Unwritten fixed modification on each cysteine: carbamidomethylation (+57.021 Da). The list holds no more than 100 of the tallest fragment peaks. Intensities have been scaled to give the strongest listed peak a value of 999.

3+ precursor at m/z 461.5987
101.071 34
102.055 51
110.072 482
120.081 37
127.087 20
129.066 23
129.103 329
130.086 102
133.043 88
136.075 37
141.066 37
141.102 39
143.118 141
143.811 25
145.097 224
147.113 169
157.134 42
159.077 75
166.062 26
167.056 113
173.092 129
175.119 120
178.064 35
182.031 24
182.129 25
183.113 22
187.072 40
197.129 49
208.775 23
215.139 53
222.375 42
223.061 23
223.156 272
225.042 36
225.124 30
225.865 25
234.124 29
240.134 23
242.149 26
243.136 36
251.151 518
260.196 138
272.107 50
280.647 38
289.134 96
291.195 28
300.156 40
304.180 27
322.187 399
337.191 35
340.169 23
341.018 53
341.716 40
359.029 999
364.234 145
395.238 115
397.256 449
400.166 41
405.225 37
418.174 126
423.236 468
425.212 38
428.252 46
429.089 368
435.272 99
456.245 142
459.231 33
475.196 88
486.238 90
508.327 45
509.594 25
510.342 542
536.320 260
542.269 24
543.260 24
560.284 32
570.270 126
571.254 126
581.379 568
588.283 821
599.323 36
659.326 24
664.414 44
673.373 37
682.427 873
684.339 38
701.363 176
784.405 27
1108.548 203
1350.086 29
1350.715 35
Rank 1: CKELGITALHIK [near certain, 98%]
Formula: C61H107N17O17S; Calculated mass: 1381.7752 Da; Precursor mass error: -0.6 ppm; Matched intensity: 67%; Backbone bonds with an ion: 9 of 11; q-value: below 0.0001; Order not shown by the fragments: C1-K2, L4-G5
Peak assignments: y1 = 147.113; y2 = 260.196; y3 = 397.256; y4 = 510.342; y5 = 581.379; y5^2 = 291.195; y6 = 682.427; y6^2 = 341.716; b2 = 289.134; b3 = 418.174; b5 = 588.283; b6 = 701.363; y1-H2O = 129.103; y1-NH3 = 130.086; y6-H2O = 664.414; b2-NH3 = 272.107; b3-H2O = 400.166; b5-H2O = 570.270; b5-NH3 = 571.254; b6-NH3 = 684.339; b7-H2O = 784.405; a1 = 133.043; a5 = 560.284; a6 = 673.373; int TA-CO = 145.097; int TA = 173.092; int IT-H2O = 197.129; int IT = 215.139; int LH-CO = 223.156; int EL-H2O = 225.124; int EL = 243.136; int LH = 251.151; int ELG = 300.156; int ALH = 322.187; int LHI = 364.234; int TALH = 423.236; int KELG = 428.252; int ALHI = 435.272; imm E = 102.055; imm H = 110.072

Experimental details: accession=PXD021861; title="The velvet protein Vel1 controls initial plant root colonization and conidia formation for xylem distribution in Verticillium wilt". The sample was sourced from Verticillium dahliae JR2. The study characterises the four velvet proteins of the plant-pathogenic fungus Verticillium dahliae (Vel1, Vel2, Vel3, Vos1) in development, secondary metabolism and tomato infection. For the proteomics part, GFP-tagged velvet proteins were affinity-purified from vegetative mycelium with GFP-Trap beads and compared with free GFP and wild-type controls to find interaction partners. Experimental condition: strain: JR2; material: mycelium; medium: potato dextrose medium; time: 72 h growth; extract: GFP-Trap affinity pull-down. Protein digestion was performed with trypsin. Instrument: Q Exactive HF. Where isotope peaks gave a fragment's charge, it was converted to its singly charged m/z.